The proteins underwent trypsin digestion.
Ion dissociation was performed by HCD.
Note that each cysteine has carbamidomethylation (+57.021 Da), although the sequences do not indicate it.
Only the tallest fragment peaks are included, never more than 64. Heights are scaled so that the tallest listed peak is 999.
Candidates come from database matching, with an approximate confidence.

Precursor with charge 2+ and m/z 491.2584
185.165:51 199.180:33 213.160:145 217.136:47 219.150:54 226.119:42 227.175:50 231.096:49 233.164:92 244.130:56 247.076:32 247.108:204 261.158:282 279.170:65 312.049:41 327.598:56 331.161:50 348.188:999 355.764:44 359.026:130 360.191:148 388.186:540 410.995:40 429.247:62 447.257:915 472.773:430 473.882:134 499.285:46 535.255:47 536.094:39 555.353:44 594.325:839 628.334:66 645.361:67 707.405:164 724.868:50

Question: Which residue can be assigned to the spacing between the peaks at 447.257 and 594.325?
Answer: The interval measures 147.068 and matches phenylalanine (F), residue mass 147.068.

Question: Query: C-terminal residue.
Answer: Lysine (K).

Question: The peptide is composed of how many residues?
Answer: The peptide is 8 residues long.

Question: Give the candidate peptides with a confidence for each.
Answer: (pyro)-QYLFVSNK
Confidence: almost certain

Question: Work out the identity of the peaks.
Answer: y2-NH3 (244.130), a2 (247.108), y2 (261.158), y3-NH3 (331.161), y3 (348.188), a3 (360.191), b3 (388.186), y4-H2O (429.247), y4 (447.257), b4 (535.255), y5 (594.325), y6 (707.405)

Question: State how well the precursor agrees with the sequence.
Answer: Using the theoretical m/z of 491.2556, one obtains an error of +5.6 ppm.

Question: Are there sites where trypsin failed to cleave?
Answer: There are none.

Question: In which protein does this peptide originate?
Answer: Conserved oligomeric Golgi complex subunit 3 (COG3, Q96JB2), residues 161 to 168.

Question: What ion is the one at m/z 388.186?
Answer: m/z 388.186 represents b3, namely the first 3 residues (QYL), charge 1+.